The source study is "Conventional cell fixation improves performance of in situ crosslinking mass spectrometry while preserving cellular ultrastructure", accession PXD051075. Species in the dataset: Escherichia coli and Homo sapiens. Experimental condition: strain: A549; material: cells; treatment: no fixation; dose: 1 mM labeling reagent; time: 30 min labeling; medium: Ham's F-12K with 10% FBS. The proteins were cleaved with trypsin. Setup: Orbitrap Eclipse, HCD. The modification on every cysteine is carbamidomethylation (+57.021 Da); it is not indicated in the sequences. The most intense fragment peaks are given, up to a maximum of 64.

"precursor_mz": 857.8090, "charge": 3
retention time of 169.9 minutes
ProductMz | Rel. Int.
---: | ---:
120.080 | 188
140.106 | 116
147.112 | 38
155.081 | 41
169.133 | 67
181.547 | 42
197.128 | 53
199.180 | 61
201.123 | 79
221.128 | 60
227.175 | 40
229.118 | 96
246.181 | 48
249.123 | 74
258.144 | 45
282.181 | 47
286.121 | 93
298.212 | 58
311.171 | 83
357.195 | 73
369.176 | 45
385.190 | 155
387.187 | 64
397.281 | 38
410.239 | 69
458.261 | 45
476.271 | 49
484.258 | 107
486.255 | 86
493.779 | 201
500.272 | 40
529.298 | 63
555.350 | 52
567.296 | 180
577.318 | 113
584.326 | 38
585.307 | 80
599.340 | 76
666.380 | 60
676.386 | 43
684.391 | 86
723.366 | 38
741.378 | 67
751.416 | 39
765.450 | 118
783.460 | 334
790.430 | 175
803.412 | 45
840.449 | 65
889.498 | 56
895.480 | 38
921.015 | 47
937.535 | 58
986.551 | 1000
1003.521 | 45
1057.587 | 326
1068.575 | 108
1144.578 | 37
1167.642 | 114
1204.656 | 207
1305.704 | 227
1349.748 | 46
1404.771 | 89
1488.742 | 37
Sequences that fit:
  VETGVLK(+56.03)PGMVVTFAPVNVTTEVK: 90%
Modifications: propionylation on K7
Chemical formula: C117H195N27O35S
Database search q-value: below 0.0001
Precursor neutral mass: 2570.405 Da
Order not shown by the fragments: V1-E2, T3-G4, P8-G9, T21-E22
Interpreted peaks: 147.112 y1 +K, 246.181 y2 +V, 476.271 y4 +TE, 577.318 y5 +T, 676.386 y6 +V, 790.430 y7 +N, 889.498 y8 +V, 986.551 y9 +P, 493.779 y9(2+), 1057.587 y10 +A, 529.298 y10(2+), 1204.656 y11 +F, 1305.704 y12 +T, 1404.771 y13 +V, 229.118 b2 +VE, 387.187 b4 +TG, 486.255 b5 +V, 599.340 b6 +L, 783.460 b7 +K(+56.03), 937.535 b9 +PG, 1068.575 b10 +M, 1167.642 b11 +V, 584.326 b11(2+), 458.261 y4-18, 369.176 b4-18, 765.450 b7-18, 1349.748 b13-18, 201.123 a2, 155.081 int PG, 169.133 int PV-28, 197.128 int PV, 221.128 int TF-28, 249.123 int TF, 258.144 int TGV, 282.181 int K(+56.03)P, 286.121 int PGM, 298.212 int LK(+56.03), 311.171 int PVN, 385.190 int PGMV, 397.281 int VLK(+56.03), 410.239 int PVNV, 484.258 int PGMVV, 585.307 int PGMVVT, 120.080 imm. F